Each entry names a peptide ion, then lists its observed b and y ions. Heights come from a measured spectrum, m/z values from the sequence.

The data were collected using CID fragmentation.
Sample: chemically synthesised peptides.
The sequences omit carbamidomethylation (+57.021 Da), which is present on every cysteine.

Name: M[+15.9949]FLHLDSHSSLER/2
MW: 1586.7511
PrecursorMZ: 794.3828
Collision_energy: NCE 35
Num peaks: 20
295.11 12 b2+
408.20 29 b3+
499.23 6 b8++
504.28 12 y4+
545.25 29 b4+
591.31 100 y5+
647.33 59 y11++
658.34 47 b5+
720.87 12 y12++
728.37 24 y6+
773.37 53 b6+
815.40 76 y7+
860.40 6 b7+
930.43 94 y8+
997.46 12 b8+
1043.51 82 y9+
1084.49 12 b9+
1180.57 71 y10+
1293.65 12 y11+
1413.65 18 b12+

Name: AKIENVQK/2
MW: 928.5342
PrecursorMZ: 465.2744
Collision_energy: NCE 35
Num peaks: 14
147.11 4 y1+
200.14 25 b2+
275.17 3 y2+
313.22 10 b3+
365.71 2 y6++
374.24 3 y3+
429.76 23 y7++
442.27 6 b4+
488.28 15 y4+
556.31 2 b5+
617.33 37 y5+
655.38 5 b6+
730.41 100 y6+
783.44 9 b7+

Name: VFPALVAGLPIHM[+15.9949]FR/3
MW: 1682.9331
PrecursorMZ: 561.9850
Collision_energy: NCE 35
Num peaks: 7
247.14 9 b2+
493.77 4 y8++
529.28 3 y9++
578.82 2 y10++
635.36 1 y11++
698.42 1 b7+
719.37 100 y5+

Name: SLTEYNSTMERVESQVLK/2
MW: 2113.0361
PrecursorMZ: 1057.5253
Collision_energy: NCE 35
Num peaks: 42
359.27 21 y3+
431.21 7 b4+
487.32 6 y4+
544.31 4 y9++
574.36 65 y5+
594.28 15 b5+
609.83 3 y10++
656.80 11 b11++
660.35 2 y11++
703.40 23 y6+
708.32 18 b6+
760.89 13 y13++
770.85 13 b13++
795.35 11 b7+
802.47 17 y7+
814.37 22 b14++
842.42 100 y14++
878.40 27 b15++
896.40 8 b8+
906.94 21 y15++
927.93 62 b16++
957.47 63 y16++
958.57 78 y8+
984.47 9 b17++
1014.01 11 y17++
1027.44 14 b9+
1087.61 23 y9+
1156.48 5 b10+
1218.65 24 y10+
1312.58 22 b11+
1319.70 24 y11+
1406.73 32 y12+
1411.65 35 b12+
1520.77 31 y13+
1540.69 97 b13+
1627.73 18 b14+
1683.84 9 y14+
1755.79 29 b15+
1812.88 3 y15+
1854.85 54 b16+
1913.93 1 y16+
1967.94 22 b17+

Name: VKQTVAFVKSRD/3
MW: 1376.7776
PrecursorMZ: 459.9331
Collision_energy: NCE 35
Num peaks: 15
228.17 6 b2+
229.14 1 b4++
302.67 1 y5++
356.23 3 b3+
376.21 2 y6++
377.18 5 y3+
411.73 4 y7++
505.27 6 y4+
511.79 12 y9++
575.81 100 y10++
604.34 4 y5+
639.86 8 y11++
751.41 2 y6+
774.45 2 b7+
822.45 2 y7+

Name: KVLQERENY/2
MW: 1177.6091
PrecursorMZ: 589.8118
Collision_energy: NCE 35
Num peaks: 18
182.08 1 y1+
228.17 5 b2+
296.12 3 y2+
341.25 6 b3+
442.25 5 b7++
469.31 2 b4+
476.23 3 y7++
499.27 52 b8++
525.76 1 y8++
581.27 83 y4+
598.36 2 b5+
710.31 25 y5+
754.46 4 b6+
838.37 35 y6+
883.50 6 b7+
951.45 100 y7+
997.54 1 b8+
1050.52 49 y8+

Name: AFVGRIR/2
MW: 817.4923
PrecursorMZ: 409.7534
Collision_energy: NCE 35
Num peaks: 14
175.12 77 y1+
219.11 100 b2+
251.17 10 y4++
288.20 21 y2+
300.70 65 y5++
318.18 6 b3+
322.70 4 b6++
374.23 56 y6++
444.30 7 y3+
501.33 64 y4+
531.30 48 b5+
600.39 68 y5+
644.39 58 b6+
747.46 2 y6+

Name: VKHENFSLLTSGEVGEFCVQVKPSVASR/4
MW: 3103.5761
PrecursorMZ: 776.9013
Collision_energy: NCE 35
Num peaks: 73
260.15 1 y5++
308.67 1 y6++
372.72 5 y7++
419.56 2 b11+++
421.71 2 b7++
422.26 2 y8++
432.26 1 y4+
478.25 9 b8++
486.29 5 y9++
494.27 2 b4+
502.93 2 y13+++
519.29 3 y5+
534.80 30 b9++
535.82 15 y10++
554.96 2 y15+++
576.62 12 b16+++
585.32 30 b10++
597.97 5 y16+++
608.32 5 b5+
615.83 8 y11++
616.34 43 y6+
616.98 15 y17+++
625.65 2 b17+++
628.84 32 b11++
645.99 8 y18+++
657.35 17 b12++
679.67 17 y19+++
689.37 42 y12++
712.01 2 b19+++
717.37 15 y20+++
721.87 50 b13++
744.44 29 y7+
753.89 60 y13++
755.38 36 b6+
782.40 17 y14++
784.07 4 y22+++
787.72 3 b21+++
799.91 16 b15++
830.42 4 b22+++
831.94 100 y15++
833.10 27 y23+++
842.42 7 b7+
843.50 14 y8+
862.77 5 b23+++
864.43 29 b16++
871.11 8 y24+++
891.78 9 b24+++
896.46 39 y16++
914.13 3 y25+++
924.97 96 y17++
937.97 12 b17++
948.48 5 b26+++
955.50 2 b8+
959.81 17 y26+++
968.48 77 y18++
971.56 12 y9+
977.50 4 b27+++
1002.51 4 y27+++
1017.98 6 b18++
1019.01 70 y19++
1067.52 5 b19++
1068.58 19 b9+
1070.63 10 y10+
1075.55 11 y20++
1131.55 2 b20++
1132.09 2 y21++
1169.63 5 b10+
1181.08 5 b21++
1230.66 1 y11+
1256.66 2 b11+
1306.16 1 y24++
1313.68 1 b12+
1442.73 1 b13+

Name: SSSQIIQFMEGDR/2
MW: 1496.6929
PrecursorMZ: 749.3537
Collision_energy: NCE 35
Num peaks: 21
290.15 3 y2+
347.17 20 y3+
390.16 5 b4+
476.21 31 y4+
503.25 28 b5+
554.78 1 y9++
607.25 33 y5+
616.33 29 b6+
618.81 17 y10++
662.32 18 y11++
705.84 4 y12++
754.32 13 y6+
882.38 82 y7+
891.46 18 b8+
995.46 100 y8+
1022.50 16 b9+
1108.55 24 y9+
1151.54 17 b10+
1208.56 3 b11+
1236.60 2 y10+
1323.59 9 b12+

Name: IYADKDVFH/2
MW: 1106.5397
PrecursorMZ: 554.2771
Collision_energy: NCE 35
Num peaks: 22
156.08 3 y1+
277.15 30 b2+
303.15 9 y2+
323.17 5 y5++
348.19 5 b3+
353.67 1 b6++
380.68 3 y6++
402.21 14 y3+
403.21 2 b7++
416.20 31 y7++
463.22 11 b4+
476.74 2 b8++
497.74 83 y8++
517.24 15 y4+
591.31 3 b5+
645.34 20 y5+
706.34 14 b6+
760.36 19 y6+
805.41 10 b7+
831.40 100 y7+
952.48 45 b8+
994.46 10 y8+

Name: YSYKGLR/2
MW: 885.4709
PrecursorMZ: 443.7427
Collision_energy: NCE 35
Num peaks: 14
175.12 13 y1+
237.16 4 y4++
251.10 21 b2+
288.20 4 y2+
318.70 53 y5++
345.22 95 y3+
362.21 89 y6++
414.17 4 b3+
473.32 63 y4+
542.26 2 b4+
599.28 2 b5+
636.38 100 y5+
712.37 7 b6+
723.41 31 y6+